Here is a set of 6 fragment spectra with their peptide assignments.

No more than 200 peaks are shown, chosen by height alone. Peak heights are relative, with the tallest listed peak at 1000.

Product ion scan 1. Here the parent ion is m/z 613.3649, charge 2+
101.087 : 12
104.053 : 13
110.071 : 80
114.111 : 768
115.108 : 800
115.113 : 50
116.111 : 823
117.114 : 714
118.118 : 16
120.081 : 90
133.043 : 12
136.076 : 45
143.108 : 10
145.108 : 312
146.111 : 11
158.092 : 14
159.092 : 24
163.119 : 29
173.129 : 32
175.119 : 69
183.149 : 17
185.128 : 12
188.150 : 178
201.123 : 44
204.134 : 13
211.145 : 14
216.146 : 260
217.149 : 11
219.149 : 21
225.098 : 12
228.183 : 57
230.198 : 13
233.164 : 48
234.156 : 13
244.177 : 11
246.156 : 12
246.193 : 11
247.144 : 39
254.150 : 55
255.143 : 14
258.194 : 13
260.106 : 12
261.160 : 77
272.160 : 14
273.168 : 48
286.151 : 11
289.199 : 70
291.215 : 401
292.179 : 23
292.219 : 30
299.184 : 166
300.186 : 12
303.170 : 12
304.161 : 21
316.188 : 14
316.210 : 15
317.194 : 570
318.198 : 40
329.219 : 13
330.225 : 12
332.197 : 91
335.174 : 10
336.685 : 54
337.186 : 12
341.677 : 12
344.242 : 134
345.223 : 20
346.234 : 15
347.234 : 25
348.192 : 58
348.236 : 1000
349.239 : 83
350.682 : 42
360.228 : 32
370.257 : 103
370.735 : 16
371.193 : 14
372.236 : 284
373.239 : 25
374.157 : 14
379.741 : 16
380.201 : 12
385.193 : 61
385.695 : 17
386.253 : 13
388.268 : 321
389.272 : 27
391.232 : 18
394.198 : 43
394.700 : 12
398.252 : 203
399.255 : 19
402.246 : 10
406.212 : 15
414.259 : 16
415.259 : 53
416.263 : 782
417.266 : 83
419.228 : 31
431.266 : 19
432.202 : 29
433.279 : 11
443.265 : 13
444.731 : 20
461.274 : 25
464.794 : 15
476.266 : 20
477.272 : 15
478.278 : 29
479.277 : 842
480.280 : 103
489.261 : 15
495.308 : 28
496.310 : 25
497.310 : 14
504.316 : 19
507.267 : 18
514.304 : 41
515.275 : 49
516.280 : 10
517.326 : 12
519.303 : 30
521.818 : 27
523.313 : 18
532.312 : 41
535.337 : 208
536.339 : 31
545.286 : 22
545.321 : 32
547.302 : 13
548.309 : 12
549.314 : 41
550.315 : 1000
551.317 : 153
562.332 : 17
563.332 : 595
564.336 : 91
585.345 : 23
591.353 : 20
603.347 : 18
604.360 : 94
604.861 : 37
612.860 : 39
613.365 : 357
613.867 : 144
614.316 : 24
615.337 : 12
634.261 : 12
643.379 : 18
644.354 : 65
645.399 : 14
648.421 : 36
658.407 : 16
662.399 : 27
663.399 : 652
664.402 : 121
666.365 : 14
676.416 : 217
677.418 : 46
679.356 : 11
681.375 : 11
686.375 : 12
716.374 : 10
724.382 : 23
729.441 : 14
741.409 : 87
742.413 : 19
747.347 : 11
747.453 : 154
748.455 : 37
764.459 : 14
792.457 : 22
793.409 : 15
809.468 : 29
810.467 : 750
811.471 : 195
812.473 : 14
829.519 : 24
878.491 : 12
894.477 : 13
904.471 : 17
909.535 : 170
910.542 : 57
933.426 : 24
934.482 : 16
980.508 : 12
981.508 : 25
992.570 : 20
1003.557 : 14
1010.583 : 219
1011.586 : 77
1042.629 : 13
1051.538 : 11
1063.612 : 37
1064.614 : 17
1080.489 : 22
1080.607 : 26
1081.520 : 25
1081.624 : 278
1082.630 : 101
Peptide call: [iTRAQ4plex]-ATVFLAMGK[iTRAQ4plex] - 0.99
Molecular formula: C51[13C]6H96N12[15N]2O13S
Calculated monoisotopic mass: 1224.7144 Da
Order not fixed by the main ion series: none
Fragment ions:
104.053 immonium M
114.111 reporter
115.108 reporter
115.113 reporter
116.111 reporter
117.114 reporter
118.118 reporter iso1
120.081 immonium F
145.108 intact tag
146.111 intact tag iso1
173.129 int TV-CO
185.128 int LA
188.150 a(1)
201.123 int TV
216.146 b(1)
217.149 b(1) iso1
219.149 int VF-CO
233.164 int FL-CO
247.144 int VF
260.106 int AMG
261.160 int FL
289.199 a(2)
291.215 y(1)
292.219 y(1) iso1
299.184 b(2)-H2O
300.186 b(2)-H2O iso1
317.194 b(2)
318.198 b(2) iso1
330.225 y(2)-H2O
332.197 int FLA
348.192 int TVF
348.236 y(2)
349.239 y(2) iso1
360.228 int VFL
388.268 a(3)
389.272 a(3) iso1
398.252 b(3)-H2O
399.255 b(3)-H2O iso1
416.263 b(3)
417.266 b(3) iso1
431.266 int VFLA
461.274 int TVFL
479.277 y(3)
480.280 y(3) iso1
535.337 a(4)
536.339 a(4) iso1
545.321 b(4)-H2O
550.315 y(4)
551.317 y(4) iso1
563.332 b(4)
564.336 b(4) iso1
604.360 precursor-H2O²⁺
604.861 precursor-H2O²⁺ iso1
613.365 precursor²⁺
613.867 precursor²⁺ iso1
648.421 a(5)
658.407 b(5)-H2O
663.399 y(5)
664.402 y(5) iso1
676.416 b(5)
677.418 b(5) iso1
729.441 b(6)-H2O
747.453 b(6)
748.455 b(6) iso1
810.467 y(6)
811.471 y(6) iso1
812.473 y(6) iso2
878.491 b(7)
909.535 y(7)
910.542 y(7) iso1
992.570 y(8)-H2O
1010.583 y(8)
1011.586 y(8) iso1

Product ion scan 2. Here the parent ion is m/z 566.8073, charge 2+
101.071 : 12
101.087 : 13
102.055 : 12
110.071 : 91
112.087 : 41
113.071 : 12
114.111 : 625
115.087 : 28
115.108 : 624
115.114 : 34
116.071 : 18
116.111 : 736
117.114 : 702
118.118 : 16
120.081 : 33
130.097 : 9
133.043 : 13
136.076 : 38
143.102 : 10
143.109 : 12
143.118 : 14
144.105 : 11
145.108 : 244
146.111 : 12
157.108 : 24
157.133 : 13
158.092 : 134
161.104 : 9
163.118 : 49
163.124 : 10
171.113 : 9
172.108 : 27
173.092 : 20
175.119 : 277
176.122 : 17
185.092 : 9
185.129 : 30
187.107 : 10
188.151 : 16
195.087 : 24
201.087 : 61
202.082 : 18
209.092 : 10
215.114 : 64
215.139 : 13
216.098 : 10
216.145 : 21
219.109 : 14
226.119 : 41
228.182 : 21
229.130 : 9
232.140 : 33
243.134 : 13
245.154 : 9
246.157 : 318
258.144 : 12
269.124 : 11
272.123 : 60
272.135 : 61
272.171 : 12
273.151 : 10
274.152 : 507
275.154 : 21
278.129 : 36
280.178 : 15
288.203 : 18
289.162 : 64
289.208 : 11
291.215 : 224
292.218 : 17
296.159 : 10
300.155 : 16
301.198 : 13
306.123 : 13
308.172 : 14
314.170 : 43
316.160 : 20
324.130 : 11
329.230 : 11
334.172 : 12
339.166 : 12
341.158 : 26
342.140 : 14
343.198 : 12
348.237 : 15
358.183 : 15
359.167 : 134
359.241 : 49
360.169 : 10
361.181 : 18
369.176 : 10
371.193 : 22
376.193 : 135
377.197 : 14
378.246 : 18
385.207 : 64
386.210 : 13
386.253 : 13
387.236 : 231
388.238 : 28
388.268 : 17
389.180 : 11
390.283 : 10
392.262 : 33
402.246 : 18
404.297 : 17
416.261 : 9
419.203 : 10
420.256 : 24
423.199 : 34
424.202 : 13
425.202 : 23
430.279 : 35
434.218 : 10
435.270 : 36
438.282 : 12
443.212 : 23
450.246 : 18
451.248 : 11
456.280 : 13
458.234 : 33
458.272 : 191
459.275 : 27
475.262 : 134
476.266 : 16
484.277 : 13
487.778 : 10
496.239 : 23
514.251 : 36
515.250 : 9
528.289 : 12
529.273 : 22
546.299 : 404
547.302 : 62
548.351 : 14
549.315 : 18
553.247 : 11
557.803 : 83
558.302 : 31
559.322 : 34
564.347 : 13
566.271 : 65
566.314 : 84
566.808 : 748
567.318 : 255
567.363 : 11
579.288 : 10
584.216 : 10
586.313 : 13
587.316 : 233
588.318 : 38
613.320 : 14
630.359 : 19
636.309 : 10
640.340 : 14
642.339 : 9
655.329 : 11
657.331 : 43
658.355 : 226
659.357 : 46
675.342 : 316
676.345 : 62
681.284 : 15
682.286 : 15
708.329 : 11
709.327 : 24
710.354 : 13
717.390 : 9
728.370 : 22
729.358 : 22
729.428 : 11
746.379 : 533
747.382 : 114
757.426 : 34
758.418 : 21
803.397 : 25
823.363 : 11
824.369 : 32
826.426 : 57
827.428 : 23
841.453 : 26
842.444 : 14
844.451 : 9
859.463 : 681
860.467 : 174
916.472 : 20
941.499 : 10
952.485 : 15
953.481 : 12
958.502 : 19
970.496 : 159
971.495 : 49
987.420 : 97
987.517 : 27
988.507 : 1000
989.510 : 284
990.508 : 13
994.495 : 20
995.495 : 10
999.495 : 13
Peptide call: [iTRAQ4plex]-ELAEAVSGGR - 0.99
Molecular formula: C44[13C]3H81N14[15N]O17
Calculated monoisotopic mass: 1131.6006 Da
Order not fixed by the main ion series: none
Fragment ions:
102.055 immonium E
112.087 immonium R-NH3
114.111 reporter
115.108 reporter
115.114 reporter
116.111 reporter
117.114 reporter
118.118 reporter iso1
143.118 int AV-CO
145.108 intact tag
146.111 intact tag iso1
157.108 y(1)-H2O
157.133 int LA-CO
158.092 y(1)-NH3
171.113 int AV
173.092 int AE-CO
175.119 y(1)
176.122 y(1) iso1
185.129 int LA
187.107 int VS
201.087 int AE
202.082 int SGG
215.114 y(2)-NH3
229.130 y(5)-H2O²⁺
232.140 y(2)
246.157 a(1)
258.144 int AVS
272.123 int AEA
272.135 y(3)-NH3
274.152 b(1)
275.154 b(1) iso1
289.162 y(3)
296.159 int LAE-H2O
300.155 int EAV
314.170 int LAE
358.183 y(4)-H2O
359.167 y(4)-NH3
359.241 a(2)
360.169 y(4)-NH3 iso1
371.193 int AEAV
376.193 y(4)
377.197 y(4) iso1
385.207 int LAEA
386.210 int LAEA iso1
387.236 b(2)
388.238 b(2) iso1
430.279 a(3)
458.234 y(5)-NH3
458.272 b(3)
459.275 b(3) iso1
475.262 y(5)
476.266 y(5) iso1
528.289 y(6)-H2O
529.273 y(6)-NH3
546.299 y(6)
547.302 y(6) iso1
557.803 precursor-H2O²⁺
558.302 precursor-H2O²⁺ iso1
559.322 a(4)
566.808 precursor²⁺
587.316 b(4)
588.318 b(4) iso1
630.359 a(5)
640.340 b(5)-H2O
657.331 y(7)-H2O
658.355 b(5)
659.357 b(5) iso1
675.342 y(7)
676.345 y(7) iso1
728.370 y(8)-H2O
729.358 y(8)-NH3
729.428 a(6)
746.379 y(8)
747.382 y(8) iso1
757.426 b(6)
841.453 y(9)-H2O
842.444 y(9)-NH3
844.451 b(7)
859.463 y(9)
860.467 y(9) iso1
958.502 b(9)

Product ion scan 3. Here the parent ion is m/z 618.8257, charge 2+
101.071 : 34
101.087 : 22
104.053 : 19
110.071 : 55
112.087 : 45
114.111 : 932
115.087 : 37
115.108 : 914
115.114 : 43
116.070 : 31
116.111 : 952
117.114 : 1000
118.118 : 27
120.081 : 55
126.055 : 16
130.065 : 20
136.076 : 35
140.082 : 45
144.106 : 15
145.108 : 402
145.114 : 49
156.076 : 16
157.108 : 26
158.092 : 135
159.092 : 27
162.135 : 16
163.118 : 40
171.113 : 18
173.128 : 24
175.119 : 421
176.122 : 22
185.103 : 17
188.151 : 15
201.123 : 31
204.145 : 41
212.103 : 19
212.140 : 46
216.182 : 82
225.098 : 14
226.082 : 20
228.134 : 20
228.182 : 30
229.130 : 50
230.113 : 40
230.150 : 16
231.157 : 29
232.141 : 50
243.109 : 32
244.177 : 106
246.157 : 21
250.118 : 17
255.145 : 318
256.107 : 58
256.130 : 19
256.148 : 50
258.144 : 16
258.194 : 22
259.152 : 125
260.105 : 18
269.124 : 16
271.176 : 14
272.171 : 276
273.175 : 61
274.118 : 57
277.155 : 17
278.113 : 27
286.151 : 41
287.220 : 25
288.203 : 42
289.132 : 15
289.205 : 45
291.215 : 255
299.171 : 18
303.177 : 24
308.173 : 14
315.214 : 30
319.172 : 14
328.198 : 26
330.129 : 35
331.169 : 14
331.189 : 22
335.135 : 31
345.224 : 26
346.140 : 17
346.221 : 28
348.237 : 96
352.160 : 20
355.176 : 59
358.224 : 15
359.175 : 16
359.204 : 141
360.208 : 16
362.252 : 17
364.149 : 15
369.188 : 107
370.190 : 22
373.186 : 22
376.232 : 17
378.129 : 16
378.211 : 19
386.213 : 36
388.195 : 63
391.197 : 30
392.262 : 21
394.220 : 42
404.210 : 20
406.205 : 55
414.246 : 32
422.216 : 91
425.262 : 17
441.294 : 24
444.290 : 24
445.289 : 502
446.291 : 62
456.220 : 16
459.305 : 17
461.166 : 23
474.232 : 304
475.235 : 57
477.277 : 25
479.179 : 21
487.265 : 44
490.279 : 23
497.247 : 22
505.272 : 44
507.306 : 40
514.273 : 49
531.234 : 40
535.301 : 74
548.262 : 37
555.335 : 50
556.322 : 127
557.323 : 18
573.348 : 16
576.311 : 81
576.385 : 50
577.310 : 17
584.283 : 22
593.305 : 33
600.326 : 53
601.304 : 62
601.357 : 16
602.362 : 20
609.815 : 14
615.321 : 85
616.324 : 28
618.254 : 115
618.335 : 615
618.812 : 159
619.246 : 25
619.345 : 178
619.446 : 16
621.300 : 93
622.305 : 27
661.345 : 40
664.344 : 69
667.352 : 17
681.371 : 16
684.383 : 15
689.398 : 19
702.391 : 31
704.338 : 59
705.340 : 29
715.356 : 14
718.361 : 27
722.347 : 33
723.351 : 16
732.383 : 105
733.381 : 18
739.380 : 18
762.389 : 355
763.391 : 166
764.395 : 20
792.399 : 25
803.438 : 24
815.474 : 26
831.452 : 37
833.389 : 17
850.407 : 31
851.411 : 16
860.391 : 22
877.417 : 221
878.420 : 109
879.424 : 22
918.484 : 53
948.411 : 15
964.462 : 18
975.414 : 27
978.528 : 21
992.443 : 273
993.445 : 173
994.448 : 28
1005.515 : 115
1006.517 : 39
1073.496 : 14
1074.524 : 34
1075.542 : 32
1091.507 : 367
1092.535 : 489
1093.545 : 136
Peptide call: [iTRAQ4plex]-SSSVALNMQR - 0.99
Molecular formula: C47[13C]3H89N16[15N]O17S
Calculated monoisotopic mass: 1235.6414 Da
Order not fixed by the main ion series: none
Fragment ions:
101.071 immonium Q
104.053 immonium M
112.087 immonium R-NH3
114.111 reporter
115.108 reporter
115.114 reporter
116.111 reporter
117.114 reporter
118.118 reporter iso1
145.108 intact tag
157.108 y(1)-H2O
158.092 y(1)-NH3
175.119 y(1)
176.122 y(1) iso1
204.145 a(1)
232.141 b(1)
286.151 y(2)-NH3
303.177 y(2)
319.172 b(2)
378.211 a(3)
388.195 b(3)-H2O
406.205 b(3)
477.277 a(4)
487.265 b(4)-H2O
505.272 b(4)
531.234 y(4)-NH3
548.262 y(4)
576.311 b(5)
577.310 b(5) iso1
661.345 y(5)
689.398 b(6)
715.356 y(6)-NH3
732.383 y(6)
733.381 y(6) iso1
803.438 b(7)
831.452 y(7)
918.484 y(8)
1005.515 y(9)
1006.517 y(9) iso1

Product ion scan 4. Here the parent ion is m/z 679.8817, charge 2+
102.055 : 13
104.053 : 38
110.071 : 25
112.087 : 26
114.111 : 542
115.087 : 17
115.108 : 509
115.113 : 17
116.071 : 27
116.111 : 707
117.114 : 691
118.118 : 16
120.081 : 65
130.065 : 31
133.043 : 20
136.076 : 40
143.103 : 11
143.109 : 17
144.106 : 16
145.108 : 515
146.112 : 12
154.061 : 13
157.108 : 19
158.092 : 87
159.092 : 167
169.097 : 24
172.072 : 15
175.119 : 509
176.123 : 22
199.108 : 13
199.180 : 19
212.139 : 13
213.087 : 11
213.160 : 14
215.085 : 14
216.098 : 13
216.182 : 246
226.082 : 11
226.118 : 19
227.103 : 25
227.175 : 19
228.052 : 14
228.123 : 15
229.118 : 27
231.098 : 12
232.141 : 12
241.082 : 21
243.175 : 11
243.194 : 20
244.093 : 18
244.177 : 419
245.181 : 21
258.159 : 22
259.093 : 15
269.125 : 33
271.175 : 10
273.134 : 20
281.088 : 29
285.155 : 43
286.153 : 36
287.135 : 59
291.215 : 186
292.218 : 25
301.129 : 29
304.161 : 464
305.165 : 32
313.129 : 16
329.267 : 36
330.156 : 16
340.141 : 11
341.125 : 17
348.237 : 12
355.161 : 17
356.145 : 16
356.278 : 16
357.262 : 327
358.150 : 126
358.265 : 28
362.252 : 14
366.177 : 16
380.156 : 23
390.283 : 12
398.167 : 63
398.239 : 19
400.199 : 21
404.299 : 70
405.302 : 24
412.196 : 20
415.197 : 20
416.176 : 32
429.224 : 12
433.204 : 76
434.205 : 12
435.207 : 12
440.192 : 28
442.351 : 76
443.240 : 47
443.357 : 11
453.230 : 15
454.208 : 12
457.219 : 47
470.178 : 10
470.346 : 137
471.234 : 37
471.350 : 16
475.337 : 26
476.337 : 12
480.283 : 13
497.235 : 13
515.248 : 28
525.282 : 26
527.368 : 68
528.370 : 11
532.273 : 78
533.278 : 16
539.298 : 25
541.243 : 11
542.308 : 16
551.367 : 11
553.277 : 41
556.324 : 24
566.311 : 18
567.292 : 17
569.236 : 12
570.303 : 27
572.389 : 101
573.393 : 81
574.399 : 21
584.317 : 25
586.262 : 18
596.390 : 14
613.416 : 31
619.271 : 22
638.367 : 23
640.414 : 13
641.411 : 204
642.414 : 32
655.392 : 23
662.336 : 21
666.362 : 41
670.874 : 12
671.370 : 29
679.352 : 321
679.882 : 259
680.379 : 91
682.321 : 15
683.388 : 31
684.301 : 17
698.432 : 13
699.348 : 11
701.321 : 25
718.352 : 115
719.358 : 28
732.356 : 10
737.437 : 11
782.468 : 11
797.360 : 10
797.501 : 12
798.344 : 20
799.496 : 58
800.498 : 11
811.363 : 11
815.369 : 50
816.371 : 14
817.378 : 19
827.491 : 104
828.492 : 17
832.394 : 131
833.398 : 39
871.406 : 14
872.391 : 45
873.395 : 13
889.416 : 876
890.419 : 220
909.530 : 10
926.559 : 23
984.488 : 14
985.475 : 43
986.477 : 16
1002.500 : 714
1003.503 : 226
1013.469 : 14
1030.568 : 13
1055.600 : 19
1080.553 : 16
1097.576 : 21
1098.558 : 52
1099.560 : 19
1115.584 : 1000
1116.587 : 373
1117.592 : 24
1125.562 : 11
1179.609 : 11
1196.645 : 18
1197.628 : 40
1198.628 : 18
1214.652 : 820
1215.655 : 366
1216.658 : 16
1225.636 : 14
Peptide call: [iTRAQ4plex]-VLLGNWVEER - 0.99
Molecular formula: C59[13C]3H99N16[15N]O17
Calculated monoisotopic mass: 1357.7476 Da
Order not fixed by the main ion series: none
Fragment ions:
102.055 immonium E
112.087 immonium R-NH3
114.111 reporter
115.108 reporter
115.113 reporter
116.111 reporter
117.114 reporter
118.118 reporter iso1
145.108 intact tag
146.112 intact tag iso1
157.108 y(1)-H2O
158.092 y(1)-NH3
159.092 immonium W
172.072 int GN
175.119 y(1)
176.123 y(1) iso1
199.180 int LL-CO
216.182 a(1)
227.175 int LL
229.118 int VE
231.098 int EE-CO
241.082 int EE-H2O
244.177 b(1)
245.181 b(1) iso1
259.093 int EE
273.134 int NW-CO
285.155 int LGN
286.153 y(2)-H2O
287.135 y(2)-NH3
301.129 int NW
304.161 y(2)
305.165 y(2) iso1
329.267 a(2)
357.262 b(2)
358.150 int GNW
358.265 b(2) iso1
398.239 int LLGN
400.199 int NWV
415.197 y(3)-H2O
416.176 y(3)-NH3
433.204 y(3)
434.205 y(3) iso1
442.351 a(3)
443.357 a(3) iso1
457.219 int GNWV
470.346 b(3)
471.234 int LGNW
471.350 b(3) iso1
515.248 y(4)-NH3
527.368 b(4)
528.370 b(4) iso1
532.273 y(4)
533.278 y(4) iso1
613.416 a(5)
641.411 b(5)
642.414 b(5) iso1
670.874 precursor-H2O²⁺
671.370 precursor-NH3²⁺
679.882 precursor²⁺
680.379 precursor²⁺ iso1
701.321 y(5)-NH3
718.352 y(5)
719.358 y(5) iso1
799.496 a(6)
800.498 a(6) iso1
815.369 y(6)-NH3
816.371 y(6)-NH3 iso1
827.491 b(6)
828.492 b(6) iso1
832.394 y(6)
833.398 y(6) iso1
871.406 y(7)-H2O
872.391 y(7)-NH3
873.395 y(7)-NH3 iso1
889.416 y(7)
890.419 y(7) iso1
909.530 b(7)-NH3
926.559 b(7)
984.488 y(8)-H2O
985.475 y(8)-NH3
986.477 y(8)-NH3 iso1
1002.500 y(8)
1003.503 y(8) iso1
1055.600 b(8)
1097.576 y(9)-H2O
1098.558 y(9)-NH3
1099.560 y(9)-NH3 iso1
1115.584 y(9)
1116.587 y(9) iso1
1117.592 y(9) iso2

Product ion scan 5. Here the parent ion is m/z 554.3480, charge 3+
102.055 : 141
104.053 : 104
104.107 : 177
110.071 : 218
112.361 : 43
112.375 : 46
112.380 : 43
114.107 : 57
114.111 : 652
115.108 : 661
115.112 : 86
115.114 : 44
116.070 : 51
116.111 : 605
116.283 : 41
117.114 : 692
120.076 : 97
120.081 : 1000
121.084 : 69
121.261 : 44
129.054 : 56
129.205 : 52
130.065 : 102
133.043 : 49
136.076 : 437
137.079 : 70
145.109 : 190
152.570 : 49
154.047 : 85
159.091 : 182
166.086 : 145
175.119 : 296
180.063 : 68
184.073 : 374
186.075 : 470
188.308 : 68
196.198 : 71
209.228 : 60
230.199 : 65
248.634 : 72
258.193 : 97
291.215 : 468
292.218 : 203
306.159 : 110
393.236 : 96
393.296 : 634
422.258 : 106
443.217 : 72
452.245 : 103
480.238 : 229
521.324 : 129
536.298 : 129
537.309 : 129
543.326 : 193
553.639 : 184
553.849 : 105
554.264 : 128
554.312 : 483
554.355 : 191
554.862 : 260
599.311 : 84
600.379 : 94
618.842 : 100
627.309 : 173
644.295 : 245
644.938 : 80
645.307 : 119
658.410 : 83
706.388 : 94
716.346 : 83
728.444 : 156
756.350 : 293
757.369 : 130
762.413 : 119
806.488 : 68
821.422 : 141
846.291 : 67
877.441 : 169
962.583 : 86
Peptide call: [iTRAQ4plex]-ILAASGALSLVVMK[iTRAQ4plex] - 0.90
Molecular formula: C70[13C]6H137N17[15N]2O19S
Calculated monoisotopic mass: 1660.0201 Da
Order not fixed by the main ion series: L2-S5, G6-A7, L8-V11
Fragment ions:
104.053 immonium M
114.107 reporter
114.111 reporter
115.108 reporter
115.112 reporter
115.114 reporter
116.111 reporter
117.114 reporter
145.109 intact tag
230.199 a(1)
258.193 b(1)
291.215 y(1)
292.218 y(1) iso1
422.258 y(2)
521.324 y(3)
600.379 b(5)
728.444 b(7)

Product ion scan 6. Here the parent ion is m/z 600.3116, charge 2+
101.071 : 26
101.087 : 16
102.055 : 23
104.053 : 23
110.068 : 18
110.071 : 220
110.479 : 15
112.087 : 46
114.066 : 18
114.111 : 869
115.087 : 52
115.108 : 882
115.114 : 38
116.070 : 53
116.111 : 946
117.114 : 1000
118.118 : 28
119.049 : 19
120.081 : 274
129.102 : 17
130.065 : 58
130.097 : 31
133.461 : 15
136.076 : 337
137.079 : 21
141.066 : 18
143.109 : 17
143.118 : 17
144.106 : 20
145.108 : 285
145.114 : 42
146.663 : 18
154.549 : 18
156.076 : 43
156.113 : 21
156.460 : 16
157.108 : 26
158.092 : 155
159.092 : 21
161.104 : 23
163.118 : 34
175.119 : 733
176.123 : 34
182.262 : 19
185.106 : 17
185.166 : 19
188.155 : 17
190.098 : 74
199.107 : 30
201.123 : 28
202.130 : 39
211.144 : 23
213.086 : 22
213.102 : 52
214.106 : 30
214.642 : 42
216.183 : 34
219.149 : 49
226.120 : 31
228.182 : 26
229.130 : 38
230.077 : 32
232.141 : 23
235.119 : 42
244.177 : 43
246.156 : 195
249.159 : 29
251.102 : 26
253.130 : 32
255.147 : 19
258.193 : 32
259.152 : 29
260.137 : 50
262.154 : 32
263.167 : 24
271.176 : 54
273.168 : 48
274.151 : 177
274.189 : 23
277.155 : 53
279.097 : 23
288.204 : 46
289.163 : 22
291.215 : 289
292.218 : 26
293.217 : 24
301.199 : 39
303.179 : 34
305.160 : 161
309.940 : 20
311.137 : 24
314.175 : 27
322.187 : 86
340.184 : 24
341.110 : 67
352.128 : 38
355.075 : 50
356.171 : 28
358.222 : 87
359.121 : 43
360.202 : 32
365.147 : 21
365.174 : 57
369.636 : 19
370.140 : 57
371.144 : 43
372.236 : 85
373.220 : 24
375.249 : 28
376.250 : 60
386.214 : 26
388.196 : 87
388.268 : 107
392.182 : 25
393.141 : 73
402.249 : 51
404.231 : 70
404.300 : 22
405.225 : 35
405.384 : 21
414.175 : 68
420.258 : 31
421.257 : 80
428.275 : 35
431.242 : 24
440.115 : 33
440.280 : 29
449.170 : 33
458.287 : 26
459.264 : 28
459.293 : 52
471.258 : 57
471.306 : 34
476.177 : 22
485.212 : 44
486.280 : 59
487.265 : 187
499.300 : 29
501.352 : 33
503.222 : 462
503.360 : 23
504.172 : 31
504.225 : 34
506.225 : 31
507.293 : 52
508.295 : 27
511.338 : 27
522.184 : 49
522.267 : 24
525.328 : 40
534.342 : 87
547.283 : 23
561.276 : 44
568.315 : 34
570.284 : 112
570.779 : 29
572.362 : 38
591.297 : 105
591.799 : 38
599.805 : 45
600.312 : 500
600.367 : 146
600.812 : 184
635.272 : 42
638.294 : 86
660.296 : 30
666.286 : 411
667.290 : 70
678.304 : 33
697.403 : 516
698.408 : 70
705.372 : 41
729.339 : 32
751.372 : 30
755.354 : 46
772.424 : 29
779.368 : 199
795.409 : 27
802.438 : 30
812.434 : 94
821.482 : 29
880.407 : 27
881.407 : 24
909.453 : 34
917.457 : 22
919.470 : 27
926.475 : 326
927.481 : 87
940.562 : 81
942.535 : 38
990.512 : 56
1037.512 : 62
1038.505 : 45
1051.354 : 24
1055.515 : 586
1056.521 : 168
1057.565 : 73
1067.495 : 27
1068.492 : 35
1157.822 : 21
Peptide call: [iTRAQ4plex]-ENDYIVFR - 0.99
Molecular formula: C52[13C]3H82N13[15N]O16
Calculated monoisotopic mass: 1198.6104 Da
Order not fixed by the main ion series: none
Fragment ions:
102.055 immonium E
112.087 immonium R-NH3
114.111 reporter
115.108 reporter
115.114 reporter
116.111 reporter
117.114 reporter
118.118 reporter iso1
120.081 immonium F
136.076 immonium Y
137.079 immonium Y iso1
145.108 intact tag
157.108 y(1)-H2O
158.092 y(1)-NH3
175.119 y(1)
176.123 y(1) iso1
230.077 int ND
246.156 a(1)
249.159 int YI-CO
251.102 int DY-CO
274.151 b(1)
277.155 int YI
279.097 int DY
305.160 y(2)-NH3
322.187 y(2)
360.202 a(2)
388.196 b(2)
392.182 int DYI
393.141 int NDY
404.231 y(3)-NH3
421.257 y(3)
485.212 b(3)-H2O
503.222 b(3)
504.225 b(3) iso1
506.225 int NDYI
534.342 y(4)
600.312 precursor²⁺
600.812 precursor²⁺ iso1
638.294 a(4)
666.286 b(4)
667.290 b(4) iso1
697.403 y(5)
698.408 y(5) iso1
751.372 a(5)
779.368 b(5)
795.409 y(6)-NH3
812.434 y(6)
909.453 y(7)-NH3
926.475 y(7)
927.481 y(7) iso1

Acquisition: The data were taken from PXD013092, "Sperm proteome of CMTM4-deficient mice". Sample origin: Mus musculus. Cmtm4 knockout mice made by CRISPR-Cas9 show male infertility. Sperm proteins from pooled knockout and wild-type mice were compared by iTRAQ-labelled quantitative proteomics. Conditions of this sample: material: sperm; itraq mix: Cmtm4 knockout and wild type. Proteins were proteolysed with trypsin. The mass spectrometer was Q Exactive.